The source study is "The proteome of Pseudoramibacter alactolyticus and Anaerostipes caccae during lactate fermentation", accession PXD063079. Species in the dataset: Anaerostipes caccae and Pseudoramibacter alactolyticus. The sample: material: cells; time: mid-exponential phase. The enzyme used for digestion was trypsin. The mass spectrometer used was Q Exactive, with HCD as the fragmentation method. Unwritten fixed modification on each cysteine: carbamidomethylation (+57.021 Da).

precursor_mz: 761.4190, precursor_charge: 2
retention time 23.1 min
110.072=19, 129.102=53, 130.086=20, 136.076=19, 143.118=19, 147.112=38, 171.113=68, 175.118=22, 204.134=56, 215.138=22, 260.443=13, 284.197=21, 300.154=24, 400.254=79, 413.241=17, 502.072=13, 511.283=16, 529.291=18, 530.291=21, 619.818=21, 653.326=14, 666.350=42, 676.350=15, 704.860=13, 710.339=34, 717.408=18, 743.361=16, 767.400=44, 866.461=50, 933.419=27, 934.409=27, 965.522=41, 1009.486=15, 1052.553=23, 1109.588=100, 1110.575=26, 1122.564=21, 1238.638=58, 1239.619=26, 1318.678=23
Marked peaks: y1 +K = 147.11, y2 +G = 204.13, y4 +PV = 400.25, y5 +E = 529.29, y6 +H = 666.35, y7 +T = 767.40, y8 +V = 866.46, y9 +V = 965.52, y10 +S = 1052.55, y11 +G = 1109.59, y12 +E = 1238.64, y12^2 = 619.82, y13^2 +I = 676.35, y14^2 +G = 704.86, b2 +IG = 171.11, b3 +I = 284.20, b4 +E = 413.24, b11 = 1122.56, b13 +PV = 1318.68, y1-H2O = 129.10, y1-NH3 = 130.09, y5-H2O = 511.28, a2 = 143.12, GIE internal = 300.15, imm(H) = 110.07
Matches:
1) IGIEGSVVTHEPVGK (0.99)
Modifications: none; Elemental formula: C67H112N18O22; Theoretical neutral mass: 1520.8199 Da; Error: +2.4 ppm; Matched intensity: 74%; Bonds covered: 13 of 14; Protein match: Acetate kinase (ackA, E6MEM9); Residues: 34-48; Organism: Pseudoramibacter alactolyticus; Observed mass: 1520.823 Da